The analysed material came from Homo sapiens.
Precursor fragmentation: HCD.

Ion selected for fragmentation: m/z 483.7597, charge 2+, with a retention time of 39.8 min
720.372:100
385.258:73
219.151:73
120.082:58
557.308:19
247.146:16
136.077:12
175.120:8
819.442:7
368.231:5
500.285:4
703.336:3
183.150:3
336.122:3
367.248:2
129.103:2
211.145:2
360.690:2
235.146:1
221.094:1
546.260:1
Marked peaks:
mz,ion
120.08,F immonium
136.08,Y immonium
175.12,y1
183.15,int PI-CO
211.15,int PI
219.15,a2
221.09,int YG
247.15,b2
336.12,int YGD
360.69,y6(2+)
367.25,y3-H2O
368.23,y3-NH3
385.26,y3
500.29,y4
557.31,y5
720.37,y6
819.44,y7
Hits:
1) FVYGDPIR (99%)
Mass error: +8.0 ppm
Source protein: RING finger protein 11 (RNF11, Q9Y3C5)
Position in protein: 106-113
Neutral mass: 965.505 Da
Residues whose order the peaks leave open: P6-I7